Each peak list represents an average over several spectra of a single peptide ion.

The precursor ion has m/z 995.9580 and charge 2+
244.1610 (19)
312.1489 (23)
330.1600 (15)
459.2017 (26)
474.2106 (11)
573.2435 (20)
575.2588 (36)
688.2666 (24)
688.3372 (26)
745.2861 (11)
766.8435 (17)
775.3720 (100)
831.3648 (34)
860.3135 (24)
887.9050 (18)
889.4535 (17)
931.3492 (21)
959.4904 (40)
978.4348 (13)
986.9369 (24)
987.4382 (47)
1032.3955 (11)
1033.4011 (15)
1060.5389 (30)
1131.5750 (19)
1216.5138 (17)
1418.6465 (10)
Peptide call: DTIENN(+0.98)GDATAISLTDDPK
Assignment confidence: 0.99
Mods: deamidation on N6; Chemical formula: C81H131N21O37; Bond coverage: 14 of 18
Peak assignments: 775.3720 (y7), 987.4382 (precursor-NH3^2+), 959.4904 (y9), 575.2588 (y5), 831.3648 (y16^2+), 1060.5389 (y10), 459.2017 (b4), 688.3372 (y6), 986.9369 (precursor-H2O^2+), 860.3135 (b8), 688.2666 (b6), 312.1489 (b3-H2O), 931.3492 (b9), 573.2435 (b5), 244.1610 (y2), 1131.5750 (y11), 887.9050 (y17^2+), 766.8435 (y15^2+), 1216.5138 (b12), 330.1600 (b3), 745.2861 (b7), 474.2106 (y4), 1032.3955 (b10), 1418.6465 (y14)

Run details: Species: Zea mays. Peptide fragmentation: CID.